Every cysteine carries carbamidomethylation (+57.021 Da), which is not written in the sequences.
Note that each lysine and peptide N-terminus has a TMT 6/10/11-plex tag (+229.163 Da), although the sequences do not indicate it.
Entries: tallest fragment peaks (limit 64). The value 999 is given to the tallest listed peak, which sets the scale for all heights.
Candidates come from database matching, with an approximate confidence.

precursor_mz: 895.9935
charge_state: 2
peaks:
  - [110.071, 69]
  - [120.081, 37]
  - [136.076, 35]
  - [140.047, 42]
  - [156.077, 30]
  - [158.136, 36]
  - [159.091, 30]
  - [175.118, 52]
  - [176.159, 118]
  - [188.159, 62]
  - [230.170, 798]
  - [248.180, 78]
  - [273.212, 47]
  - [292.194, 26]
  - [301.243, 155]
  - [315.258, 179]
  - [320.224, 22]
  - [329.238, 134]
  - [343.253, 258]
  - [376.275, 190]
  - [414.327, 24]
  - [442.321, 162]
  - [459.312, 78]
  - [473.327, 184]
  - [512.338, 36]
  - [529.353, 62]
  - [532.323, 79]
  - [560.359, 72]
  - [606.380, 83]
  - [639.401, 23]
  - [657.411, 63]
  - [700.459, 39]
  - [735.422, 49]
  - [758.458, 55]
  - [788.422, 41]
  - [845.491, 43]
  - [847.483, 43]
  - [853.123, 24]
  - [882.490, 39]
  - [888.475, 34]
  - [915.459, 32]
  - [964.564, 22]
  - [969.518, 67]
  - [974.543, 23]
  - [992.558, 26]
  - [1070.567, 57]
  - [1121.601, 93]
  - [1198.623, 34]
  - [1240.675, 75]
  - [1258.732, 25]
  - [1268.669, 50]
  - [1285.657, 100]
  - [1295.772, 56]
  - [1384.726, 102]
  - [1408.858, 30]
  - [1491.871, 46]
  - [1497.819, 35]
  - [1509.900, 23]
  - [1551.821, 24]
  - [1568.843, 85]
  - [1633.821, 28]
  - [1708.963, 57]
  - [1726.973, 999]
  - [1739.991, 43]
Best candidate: IVSQTSFEFM[Oxidation]K
Estimated probability: 99%
Close rivals: n/a
Modifications: oxidation on M10
Theoretical neutral mass: 1789.9690 Da
Explained intensity: 48%
Bonds covered: 10 of 10
Neutral mass: 1789.972 Da
Residues the ladder does not order: none
Marked peaks:
- Imm-F, 120.081
- intact tag, 230.170
- a1, 315.258
- b1, 343.253
- y1, 376.275
- a2, 414.327
- b2, 442.321
- y2-CH4SO, 459.312
- b3, 529.353
- y3-CH4SO, 606.380
- b4-H2O, 639.401
- b4, 657.411
- y4-CH4SO, 735.422
- b5, 758.458
- b6, 845.491
- y5-CH4SO, 882.490
- a7, 964.564
- y6-CH4SO, 969.518
- b7-H2O, 974.543
- b7, 992.558
- y7-CH4SO, 1070.567
- b8, 1121.601
- y8-CH4SO, 1198.623
- a9, 1240.675
- b9, 1268.669
- y9-CH4SO, 1285.657
- y10-CH4SO, 1384.726

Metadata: The analysed material came from Nematostella vectensis. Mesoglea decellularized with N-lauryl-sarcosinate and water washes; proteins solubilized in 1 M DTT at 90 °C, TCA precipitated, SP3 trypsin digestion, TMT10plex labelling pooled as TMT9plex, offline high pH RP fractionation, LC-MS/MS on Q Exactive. Conditions of this sample: material: decellularized mesoglea (extracellular matrix). Peptides were produced with trypsin as the protease. Note that the instrument was Q Exactive.